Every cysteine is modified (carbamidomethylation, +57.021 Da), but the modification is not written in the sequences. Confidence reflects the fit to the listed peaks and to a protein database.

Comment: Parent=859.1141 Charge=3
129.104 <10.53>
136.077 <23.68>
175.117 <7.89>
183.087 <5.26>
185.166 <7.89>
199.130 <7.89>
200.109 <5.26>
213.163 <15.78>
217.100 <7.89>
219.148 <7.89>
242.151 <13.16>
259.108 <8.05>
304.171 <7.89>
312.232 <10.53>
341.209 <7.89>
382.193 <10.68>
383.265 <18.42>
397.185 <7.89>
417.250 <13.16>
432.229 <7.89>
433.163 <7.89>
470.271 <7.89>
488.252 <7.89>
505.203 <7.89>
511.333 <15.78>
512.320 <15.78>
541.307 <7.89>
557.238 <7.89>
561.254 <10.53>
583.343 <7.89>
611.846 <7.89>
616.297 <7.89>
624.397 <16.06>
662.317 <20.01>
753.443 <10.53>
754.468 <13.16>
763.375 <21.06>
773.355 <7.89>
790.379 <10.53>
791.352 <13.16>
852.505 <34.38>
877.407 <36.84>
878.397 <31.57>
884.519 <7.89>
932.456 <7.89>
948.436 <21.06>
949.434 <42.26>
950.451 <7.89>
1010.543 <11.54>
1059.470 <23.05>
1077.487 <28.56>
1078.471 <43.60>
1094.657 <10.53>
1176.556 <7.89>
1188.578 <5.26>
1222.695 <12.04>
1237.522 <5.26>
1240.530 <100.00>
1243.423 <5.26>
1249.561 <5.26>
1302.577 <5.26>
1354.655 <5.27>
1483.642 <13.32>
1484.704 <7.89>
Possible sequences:
  VIVAQIEVLQELYEASQTEQER (99%)
Monoisotopic mass: 2574.3177 Da
Bonds covered: 17 of 21
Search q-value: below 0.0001
Observed mass: 2574.320 Da
Residues whose order the peaks leave open: V1-I2, L9-E11, Q20-E21
Matched peaks: Y immonium 136.077, y1+ 175.117, a2+ 185.166, b2+ 213.163, int. QI 242.151, b3+ 312.232, b4+ 383.265, y3+ 432.229, b5+ 511.333, y4+ 561.254, b6+ 624.397, y5+ 662.317, b7+ 753.443, y6-NH3+ 773.355, y6+ 790.379, b8+ 852.505, y7+ 877.407, y8+ 948.436, y9-H2O+ 1059.470, y9+ 1077.487, b11+ 1222.695, y10+ 1240.530

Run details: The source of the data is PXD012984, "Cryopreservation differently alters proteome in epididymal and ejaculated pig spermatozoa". Source species: Sus scrofa domesticus. Experimental condition: material: spermatozoa. Proteolysis: trypsin. Note that the instrument was TripleTOF 5600.